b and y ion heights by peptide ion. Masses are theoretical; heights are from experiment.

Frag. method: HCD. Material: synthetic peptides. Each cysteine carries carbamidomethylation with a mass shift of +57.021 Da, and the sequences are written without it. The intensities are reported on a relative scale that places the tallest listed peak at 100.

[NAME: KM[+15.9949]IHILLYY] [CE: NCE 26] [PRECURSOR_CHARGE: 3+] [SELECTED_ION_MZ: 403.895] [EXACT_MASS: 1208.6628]
# mass/charge,abundance,assignment
182.08,100.0,y1
263.64,3.6,b4²⁺
320.19,30.8,b5²⁺
345.14,4.7,y2
376.73,90.4,b6²⁺
433.27,71.6,b7²⁺
514.80,9.5,b8²⁺
526.28,19.1,b4
639.36,26.1,b5
752.45,31.8,b6
865.53,27.2,b7
$$$$

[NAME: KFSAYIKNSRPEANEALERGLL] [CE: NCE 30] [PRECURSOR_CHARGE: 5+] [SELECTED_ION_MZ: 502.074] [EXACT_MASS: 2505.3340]
# mass/charge,abundance,assignment
132.10,78.6,y1
245.19,6.0,y2
276.17,5.4,b2
350.72,12.4,y6²⁺
434.24,4.4,b4
458.31,13.4,y4
474.59,5.2,b12³⁺
498.27,19.8,b13³⁺
536.28,67.1,b14³⁺
579.30,61.5,b15³⁺
587.35,100.0,y5
597.30,21.9,b5
602.98,13.9,b16³⁺
700.44,94.4,y6
710.39,12.6,b6
711.38,9.1,b12²⁺
746.90,12.2,b13²⁺
754.73,17.1,b20³⁺
771.47,5.8,y7
803.92,30.4,b14²⁺
868.44,20.8,b15²⁺
$$$$

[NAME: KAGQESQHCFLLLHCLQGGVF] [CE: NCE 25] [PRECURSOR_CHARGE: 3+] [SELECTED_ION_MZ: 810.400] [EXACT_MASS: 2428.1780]
# mass/charge,abundance,assignment
166.09,49.5,y1
200.14,3.6,b2
265.15,22.5,y2
379.20,6.0,y4
433.71,8.4,b8²⁺
507.26,5.3,y5
513.72,9.9,b9²⁺
587.26,9.4,b10²⁺
643.80,18.4,b11²⁺
700.34,14.8,b12²⁺
729.35,9.0,b7
756.89,11.8,b13²⁺
782.39,6.3,y13²⁺
825.41,13.2,b14²⁺
866.41,8.0,b8
905.43,17.4,b15²⁺
917.43,8.6,y8
961.97,34.1,b16²⁺
1026.00,44.5,b17²⁺
1030.51,8.6,y9
1054.51,12.3,b18²⁺
1083.02,100.0,b19²⁺
1115.53,9.1,y19²⁺
1132.56,36.3,b20²⁺
1143.60,7.9,y10
1151.05,4.9,y20²⁺
1403.75,3.0,y12
1512.76,3.9,b13
$$$$

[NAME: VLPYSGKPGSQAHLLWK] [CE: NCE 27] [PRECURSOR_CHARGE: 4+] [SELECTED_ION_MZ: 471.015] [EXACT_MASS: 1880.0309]
# mass/charge,abundance,assignment
147.11,4.1,y1
213.16,14.5,b2
333.19,4.4,y2
348.71,0.8,y5²⁺
379.55,4.3,y10³⁺
446.28,2.4,y3
470.26,10.8,y13³⁺
491.78,0.4,y8²⁺
520.29,1.1,y9²⁺
524.62,8.3,y14³⁺
556.97,100.0,y15³⁺
559.36,1.7,y4
560.31,0.5,b5
568.81,9.5,y10²⁺
594.66,3.0,y16³⁺
632.86,0.6,y11²⁺
661.37,3.1,y12²⁺
696.42,1.2,y5
704.89,30.8,y13²⁺
767.46,0.9,y6
786.42,17.3,y14²⁺
1039.57,0.5,y9
1136.62,5.3,y10
$$$$

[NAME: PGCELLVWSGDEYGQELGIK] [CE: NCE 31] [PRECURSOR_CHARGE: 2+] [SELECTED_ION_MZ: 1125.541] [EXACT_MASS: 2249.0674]
# mass/charge,abundance,assignment
147.11,8.6,y1
155.08,2.3,b2
260.20,2.1,y2
315.11,40.0,b3
317.22,16.0,y3
430.30,22.1,y4
444.15,75.7,b4
557.24,89.7,b5
559.34,12.4,y5
670.32,100.0,b6
687.40,5.1,y6
744.43,19.7,y7
769.39,68.8,b7
907.49,16.9,y8
955.47,14.6,b8
1036.53,18.3,y9
1042.50,5.0,b9
1151.56,3.4,y10
1208.58,33.1,y11
1214.55,2.4,b11
1295.61,52.9,y12
1481.69,70.2,y13
1580.76,23.4,y14
1693.84,6.3,y15
$$$$

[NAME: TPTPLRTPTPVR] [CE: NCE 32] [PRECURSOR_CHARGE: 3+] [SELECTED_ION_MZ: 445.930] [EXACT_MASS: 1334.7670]
# mass/charge,abundance,assignment
175.12,13.0,y1
186.12,1.4,y3²⁺
199.11,14.1,b2
285.17,0.3,y5²⁺
300.16,1.6,b3
333.70,1.8,b6²⁺
371.24,23.5,y3
413.75,1.6,y7²⁺
470.29,6.7,y8²⁺
472.29,1.8,y4
483.27,3.8,b9²⁺
518.82,100.0,y9²⁺
569.34,46.7,y5
617.87,19.2,y11²⁺
666.39,1.4,b6
670.39,3.5,y6
767.44,1.0,b7
$$$$

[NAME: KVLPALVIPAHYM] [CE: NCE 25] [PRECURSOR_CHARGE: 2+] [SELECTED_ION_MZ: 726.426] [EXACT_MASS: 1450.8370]
# mass/charge,abundance,assignment
150.06,2.0,y1
228.17,11.5,b2
313.12,20.8,y2
341.25,79.8,b3
450.18,16.6,y3
509.34,8.3,b5
521.22,3.7,y4
570.37,100.0,b11²⁺
612.84,46.7,y11²⁺
618.27,79.0,y5
622.43,13.1,b6
651.90,82.7,b12²⁺
721.50,25.2,b7
731.35,33.3,y6
830.42,17.1,y7
834.58,48.3,b8
943.51,10.4,y8
1002.67,22.1,b10
1014.54,9.9,y9
1111.60,98.2,y10
1139.73,10.9,b11
1224.68,16.1,y11
1323.75,5.4,y12
$$$$

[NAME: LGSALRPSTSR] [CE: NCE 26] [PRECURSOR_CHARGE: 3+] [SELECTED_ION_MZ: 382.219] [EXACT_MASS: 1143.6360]
# mass/charge,abundance,assignment
171.11,4.1,b2
175.12,1.2,y1
258.14,0.6,b3
262.15,0.1,y2
274.15,0.2,y5²⁺
299.69,0.1,b6²⁺
329.18,0.2,b4
352.20,0.8,y6²⁺
363.20,0.1,y3
408.74,4.6,y7²⁺
444.26,6.0,y8²⁺
450.23,0.2,y4
485.77,0.1,b10²⁺
487.77,34.9,y9²⁺
516.28,100.0,y10²⁺
547.28,3.0,y5
598.37,0.1,b6
$$$$

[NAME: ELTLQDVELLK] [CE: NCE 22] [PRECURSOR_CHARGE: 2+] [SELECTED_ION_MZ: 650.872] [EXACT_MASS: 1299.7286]
# mass/charge,abundance,assignment
147.11,30.7,y1
243.13,38.1,b2
260.20,16.6,y2
344.18,24.6,b3
373.28,13.2,y3
422.74,6.3,y7²⁺
457.27,6.9,b4
479.28,17.7,y8²⁺
502.32,19.1,y4
529.81,42.3,y9²⁺
585.32,5.2,b5
586.35,6.2,y10²⁺
601.39,14.2,y5
700.35,2.0,b6
716.42,74.7,y6
799.42,2.7,b7
844.48,100.0,y7
928.46,2.0,b8
957.56,34.6,y8
1041.55,4.1,b9
1058.61,59.4,y9
1154.63,3.6,b10
$$$$